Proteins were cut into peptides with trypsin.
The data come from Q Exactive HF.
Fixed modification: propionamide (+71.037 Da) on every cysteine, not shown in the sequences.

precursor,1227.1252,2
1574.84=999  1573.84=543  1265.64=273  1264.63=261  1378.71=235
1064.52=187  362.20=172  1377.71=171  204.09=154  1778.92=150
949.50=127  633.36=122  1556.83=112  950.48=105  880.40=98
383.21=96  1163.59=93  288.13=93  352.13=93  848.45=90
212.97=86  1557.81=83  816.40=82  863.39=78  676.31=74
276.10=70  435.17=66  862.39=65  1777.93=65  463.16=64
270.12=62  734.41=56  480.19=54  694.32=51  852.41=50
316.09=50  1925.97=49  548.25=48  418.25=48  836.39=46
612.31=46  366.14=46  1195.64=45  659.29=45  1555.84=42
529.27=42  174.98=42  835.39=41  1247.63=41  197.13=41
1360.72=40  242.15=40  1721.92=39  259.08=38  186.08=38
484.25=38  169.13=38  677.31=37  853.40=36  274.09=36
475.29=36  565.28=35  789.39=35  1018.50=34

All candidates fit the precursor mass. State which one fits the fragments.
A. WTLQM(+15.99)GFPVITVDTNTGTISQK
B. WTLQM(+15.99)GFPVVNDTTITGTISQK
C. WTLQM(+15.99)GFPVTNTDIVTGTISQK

Select A (WTLQM(+15.99)GFPVITVDTNTGTISQK). Matching the b and y ions to the spectrum gives 16 for A, 11 for B and 11 for C.

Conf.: 0.99
Matched peaks:
* 169.13 = internal-PV-CO
* 197.13 = internal-PV
* 242.15 = internal-LQ
* 270.12 = b2-H2O
* 276.10 = internal-QM(+15.99)
* 288.13 = b2
* 352.13 = internal-M(+15.99)GF
* 362.20 = y3
* 383.21 = b3-H2O
* 475.29 = y4
* 480.19 = internal-QM(+15.99)GF
* 529.27 = b4
* 612.31 = b5-CH4SO
* 633.36 = y6
* 659.29 = b5-NH3
* 676.31 = b5
* 734.41 = y7
* 816.40 = b7-CH4SO
* 848.45 = y8
* 852.41 = a7
* 862.39 = b7-H2O
* 863.39 = b7-NH3
* 880.40 = b7
* 949.50 = y9
* 1018.50 = y19-NH3^2
* 1064.52 = y10
* 1163.59 = y11
* 1247.63 = y12-NH3
* 1264.63 = y12
* 1265.64 = y12 isotope
* 1377.71 = y13
* 1378.71 = y13 isotope
* 1555.84 = y15-H2O
* 1556.83 = y15-NH3
* 1573.84 = y15
* 1574.84 = y15 isotope
* 1777.93 = y17